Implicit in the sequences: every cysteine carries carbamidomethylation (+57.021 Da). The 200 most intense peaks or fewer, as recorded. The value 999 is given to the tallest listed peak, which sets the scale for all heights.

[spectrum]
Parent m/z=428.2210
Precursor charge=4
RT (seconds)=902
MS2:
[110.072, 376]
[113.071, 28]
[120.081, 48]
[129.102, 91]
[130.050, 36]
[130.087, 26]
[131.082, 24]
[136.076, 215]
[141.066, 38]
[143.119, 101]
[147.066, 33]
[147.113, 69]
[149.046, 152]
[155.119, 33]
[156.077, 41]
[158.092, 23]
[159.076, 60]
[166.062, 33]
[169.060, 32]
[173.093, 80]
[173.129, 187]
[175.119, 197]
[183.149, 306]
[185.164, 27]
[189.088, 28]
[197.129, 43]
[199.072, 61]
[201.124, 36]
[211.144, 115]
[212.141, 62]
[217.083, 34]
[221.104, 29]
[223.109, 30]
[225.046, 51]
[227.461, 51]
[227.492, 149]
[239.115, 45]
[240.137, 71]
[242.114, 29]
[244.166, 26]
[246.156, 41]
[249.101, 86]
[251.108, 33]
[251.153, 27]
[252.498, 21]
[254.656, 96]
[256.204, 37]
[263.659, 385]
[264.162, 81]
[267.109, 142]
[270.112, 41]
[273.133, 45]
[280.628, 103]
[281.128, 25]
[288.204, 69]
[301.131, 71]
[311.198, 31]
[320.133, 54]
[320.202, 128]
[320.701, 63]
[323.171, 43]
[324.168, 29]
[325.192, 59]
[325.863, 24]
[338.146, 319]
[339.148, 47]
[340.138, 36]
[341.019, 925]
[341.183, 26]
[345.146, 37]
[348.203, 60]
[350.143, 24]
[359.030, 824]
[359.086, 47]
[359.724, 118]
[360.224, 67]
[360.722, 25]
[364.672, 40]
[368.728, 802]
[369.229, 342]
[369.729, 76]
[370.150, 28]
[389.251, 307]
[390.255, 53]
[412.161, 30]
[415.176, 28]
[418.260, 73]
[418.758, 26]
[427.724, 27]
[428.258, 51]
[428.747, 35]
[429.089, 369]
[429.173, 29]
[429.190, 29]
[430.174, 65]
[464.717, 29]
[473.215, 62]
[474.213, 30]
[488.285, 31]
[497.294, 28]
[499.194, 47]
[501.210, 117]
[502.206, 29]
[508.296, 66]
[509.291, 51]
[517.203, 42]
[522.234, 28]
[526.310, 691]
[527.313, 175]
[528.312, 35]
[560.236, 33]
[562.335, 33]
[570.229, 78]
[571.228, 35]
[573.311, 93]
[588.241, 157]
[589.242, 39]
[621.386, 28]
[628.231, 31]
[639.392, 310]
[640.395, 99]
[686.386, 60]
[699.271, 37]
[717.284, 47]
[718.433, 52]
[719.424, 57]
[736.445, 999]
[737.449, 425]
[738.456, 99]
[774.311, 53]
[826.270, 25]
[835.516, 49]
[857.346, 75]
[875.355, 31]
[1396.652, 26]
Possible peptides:
1. AEHYSEGTVPLHTLR (prob. 99%)
Precursor error: +0.9 ppm; Intensity explained: 68%; Backbone bonds with an ion: 12 of 14; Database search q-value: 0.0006; Precursor neutral mass: 1708.855 Da; Order not fixed by the main ion series: A1-H3
Ion assignments:
m/z 110.072: H immonium
m/z 131.082: internal GT-CO
m/z 136.076: Y immonium
m/z 141.066: internal GT-H2O
m/z 158.092: y1-NH3
m/z 159.076: internal GT
m/z 173.093: a2
m/z 173.129: internal TV-CO
m/z 175.119: y1
m/z 183.149: internal PL-CO
m/z 189.088: internal SE-CO
m/z 197.129: internal VP
m/z 199.072: internal SE-H2O
m/z 201.124: internal TV
m/z 211.144: internal PL
m/z 217.083: internal SE
m/z 221.104: internal HT-H2O
m/z 239.115: internal HT
m/z 246.156: y6^3+
m/z 249.101: internal EH-H2O
m/z 251.108: b4^2+
m/z 251.153: internal LH
m/z 254.656: y4-H2O^2+
m/z 263.659: y4^2+
m/z 264.162: y4^2+ iso1
m/z 267.109: internal EH
m/z 273.133: internal HY-CO
m/z 288.204: y2
m/z 301.131: internal HY
m/z 311.198: y5-H2O^2+
m/z 320.133: b3-H2O
m/z 320.202: y5^2+
m/z 320.701: y5^2+ iso1
m/z 338.146: b3
m/z 339.148: b3 iso1
m/z 348.203: internal PLH
m/z 350.143: b6-H2O^2+
m/z 359.724: y6-H2O^2+
m/z 360.224: y6-H2O^2+ iso1
m/z 360.722: y6-H2O^2+ iso2
m/z 368.728: y6^2+
m/z 369.229: y6^2+ iso1
m/z 369.729: y6^2+ iso2
m/z 389.251: y3
m/z 390.255: y3 iso1
m/z 412.161: internal EHY-H2O
m/z 418.260: y7^2+
m/z 418.758: y7^2+ iso1
m/z 430.174: internal EHY
m/z 473.215: a4
m/z 488.285: y9-H2O^2+
m/z 497.294: y9^2+
m/z 501.210: b4
m/z 508.296: y4-H2O
m/z 517.203: internal EHYS
m/z 526.310: y4
m/z 527.313: y4 iso1
m/z 528.312: y4 iso2
m/z 562.335: internal PLHTL
m/z 570.229: b5-H2O
m/z 571.228: b5-H2O iso1
m/z 588.241: b5
m/z 589.242: b5 iso1
m/z 621.386: y5-H2O
m/z 639.392: y5
m/z 640.395: y5 iso1
m/z 699.271: b6-H2O
m/z 717.284: b6
m/z 718.433: y6-H2O
m/z 719.424: y6-NH3
m/z 736.445: y6
m/z 737.449: y6 iso1
m/z 738.456: y6 iso2
m/z 774.311: b7
m/z 835.516: y7
m/z 857.346: b8-H2O
m/z 875.355: b8

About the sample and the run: Enzymatic digestion was performed using trypsin. Instrument and fragmentation method: Q Exactive HF, HCD.